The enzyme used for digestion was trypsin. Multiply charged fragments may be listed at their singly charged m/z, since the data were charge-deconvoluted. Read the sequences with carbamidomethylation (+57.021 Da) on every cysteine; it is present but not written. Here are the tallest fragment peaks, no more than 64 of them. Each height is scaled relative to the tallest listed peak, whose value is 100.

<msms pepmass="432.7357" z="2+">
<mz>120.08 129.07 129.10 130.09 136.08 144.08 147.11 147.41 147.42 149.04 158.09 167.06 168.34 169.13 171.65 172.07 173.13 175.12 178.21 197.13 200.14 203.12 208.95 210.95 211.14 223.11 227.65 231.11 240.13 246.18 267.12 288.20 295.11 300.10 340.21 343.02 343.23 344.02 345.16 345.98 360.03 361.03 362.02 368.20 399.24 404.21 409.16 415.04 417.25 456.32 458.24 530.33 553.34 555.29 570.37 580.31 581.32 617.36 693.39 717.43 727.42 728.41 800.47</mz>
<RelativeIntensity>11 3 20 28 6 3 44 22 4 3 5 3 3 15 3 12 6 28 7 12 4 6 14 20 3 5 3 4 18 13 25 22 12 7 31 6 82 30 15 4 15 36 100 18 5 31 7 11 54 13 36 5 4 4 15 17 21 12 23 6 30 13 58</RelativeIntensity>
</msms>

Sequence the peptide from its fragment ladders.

The precursor m/z of 432.7357 at charge 2+ translates to a neutral mass of 863.457 Da.

The y series goes from the C-terminus, and its starting value is water plus a proton (19.018):
y1 147.11: +128.09 = K
y2 246.18: +99.07 = V
y3 343.23: +97.05 = P
y4 456.32: +113.09 = L/I
y5 570.37: +114.05 = N
y6 717.43: +147.06 = F
MH+ exceeds the last y ion by 147.03, corresponding to M(+15.99)

b series, read from the N-terminus, starting from a proton (1.007):
b2 295.11: +294.10 = a mass that would fit F + M(+15.99), or M + Y
b3 409.16: +114.05 = N

This spectrum was matched to M[Oxidation]FNIPVK, which has a computed mass of 863.458 Da. The masses do not tell L from I, so that choice is not read from the ladders.

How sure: 0.99
Fragment matches:
120.08  imm F
129.10  y1-H2O
130.09  y1-NH3
147.11  y1
231.11  b2-CH4SO
246.18  y2
267.12  a2
295.11  b2
343.23  y3
345.16  b3-CH4SO
409.16  b3
456.32  y4
458.24  b4-CH4SO
553.34  y5-NH3
555.29  b5-CH4SO
570.37  y5
717.43  y6